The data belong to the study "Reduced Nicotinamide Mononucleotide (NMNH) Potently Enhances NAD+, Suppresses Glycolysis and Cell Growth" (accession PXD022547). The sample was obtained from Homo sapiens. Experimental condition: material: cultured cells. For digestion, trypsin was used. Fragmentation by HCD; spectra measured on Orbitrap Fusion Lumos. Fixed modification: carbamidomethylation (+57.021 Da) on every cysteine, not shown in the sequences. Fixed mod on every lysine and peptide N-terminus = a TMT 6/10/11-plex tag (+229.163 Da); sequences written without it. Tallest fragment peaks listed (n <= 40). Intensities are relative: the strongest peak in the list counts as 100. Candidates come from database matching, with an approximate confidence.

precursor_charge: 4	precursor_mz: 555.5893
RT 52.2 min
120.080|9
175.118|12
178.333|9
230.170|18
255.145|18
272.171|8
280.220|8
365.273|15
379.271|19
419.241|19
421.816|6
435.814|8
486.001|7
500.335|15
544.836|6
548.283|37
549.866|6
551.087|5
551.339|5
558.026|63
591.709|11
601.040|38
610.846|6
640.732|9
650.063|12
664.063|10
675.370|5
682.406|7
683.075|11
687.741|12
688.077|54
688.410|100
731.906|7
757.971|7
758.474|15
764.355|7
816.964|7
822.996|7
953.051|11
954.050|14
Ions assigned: y1 +R 175.118, y2 +P 272.171, y3 +F 419.241, y4 +E 548.283, y6 +TD 764.355, y8++ +VK 610.846, y9++ +E 675.370, y10++ +I 731.906, y12++ +GL 816.964, b3++ +KGL 379.271, b4++ +I 435.814, b5++ +E 500.335, b6++ +V 549.866, b7+++ +K 486.001, b9+++ +TD 558.026, b10+++ +E 601.040, b11+++ +F 650.063, y2-NH3 255.145, parent-H2O++++ 551.087, parent-NH3++++ 551.339, immonium F 120.080, whole tag 230.170
Hits:
1. KGLIEVKTDEFPR (confidence 99%)
Mods: only the fixed ones | Calculated mass: 2218.3294 Da | Precursor error: -0.6 ppm | Share of listed intensity explained: 52% | Bonds covered: 10 of 12 | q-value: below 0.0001 | Source protein: Acetyl-CoA acetyltransferase, cytosolic (ACAT2, Q9BWD1) | Residues: 211-223 | Neutral mass: 2218.328 Da